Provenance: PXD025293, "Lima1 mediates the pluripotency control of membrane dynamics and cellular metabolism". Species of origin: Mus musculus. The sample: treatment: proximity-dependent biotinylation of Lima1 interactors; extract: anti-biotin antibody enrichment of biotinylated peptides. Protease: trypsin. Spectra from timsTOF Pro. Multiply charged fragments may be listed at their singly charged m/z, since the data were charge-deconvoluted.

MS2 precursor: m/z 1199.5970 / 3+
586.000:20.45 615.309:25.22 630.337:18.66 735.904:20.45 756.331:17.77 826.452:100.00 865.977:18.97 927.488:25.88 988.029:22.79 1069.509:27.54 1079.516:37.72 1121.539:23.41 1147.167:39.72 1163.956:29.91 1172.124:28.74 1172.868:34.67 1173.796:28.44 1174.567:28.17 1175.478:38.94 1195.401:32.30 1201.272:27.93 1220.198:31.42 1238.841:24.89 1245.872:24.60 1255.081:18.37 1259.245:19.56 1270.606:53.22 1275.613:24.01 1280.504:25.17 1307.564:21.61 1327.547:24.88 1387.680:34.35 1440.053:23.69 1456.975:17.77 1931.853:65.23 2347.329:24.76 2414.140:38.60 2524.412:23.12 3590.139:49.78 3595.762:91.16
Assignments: 630.34 = y5, 826.45 = y7, 927.49 = y8, 1270.61 = b22-17^2+
Sequence: [-17.0265]-QADC[+57.0215]HINNLYNTVFWALIQQSGLTPVQAQQR
Probability correct: 0.60